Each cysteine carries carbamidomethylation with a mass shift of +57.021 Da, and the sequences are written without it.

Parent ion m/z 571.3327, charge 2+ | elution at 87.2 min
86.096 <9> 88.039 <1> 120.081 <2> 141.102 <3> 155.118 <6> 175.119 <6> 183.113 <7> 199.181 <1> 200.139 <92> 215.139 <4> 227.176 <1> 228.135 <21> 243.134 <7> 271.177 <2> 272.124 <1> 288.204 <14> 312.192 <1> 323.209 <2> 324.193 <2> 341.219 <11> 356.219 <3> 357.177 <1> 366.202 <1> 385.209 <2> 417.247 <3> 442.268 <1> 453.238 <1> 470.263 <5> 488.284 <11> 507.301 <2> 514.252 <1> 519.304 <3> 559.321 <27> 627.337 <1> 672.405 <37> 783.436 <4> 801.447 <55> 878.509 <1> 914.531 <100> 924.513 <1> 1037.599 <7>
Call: NILELAAEIR
P(correct): 99%
Calculated monoisotopic mass: 1140.6503 Da | Mass error: +0.5 ppm
Matched peaks: 914.531 -> y8; 200.139 -> a2; 801.447 -> y7; 672.405 -> y6; 559.321 -> y5; 228.135 -> b2; 288.204 -> y2; 488.284 -> y4; 341.219 -> b3; 86.096 -> Imm-L/I; 243.134 -> internal LE; 175.119 -> y1; 470.263 -> b4; 783.436 -> y7-H2O; 215.139 -> internal LE-CO; 417.247 -> y3; 356.219 -> internal ILE; 323.209 -> b3-H2O; 385.209 -> internal ELAA; 271.177 -> y2-NH3; 324.193 -> b3-NH3; 199.181 -> internal IL-CO; 453.238 -> b4-NH3; 442.268 -> a4; 272.124 -> internal AAE; 227.176 -> internal IL

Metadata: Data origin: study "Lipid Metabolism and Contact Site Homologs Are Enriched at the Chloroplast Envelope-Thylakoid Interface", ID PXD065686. Sample from Lathyrus oleraceus. Sample details: material: chloroplast membrane fraction; extract: sucrose gradient membrane fraction, in-gel tryptic digest. Digestion enzyme: trypsin. Run on Orbitrap Eclipse.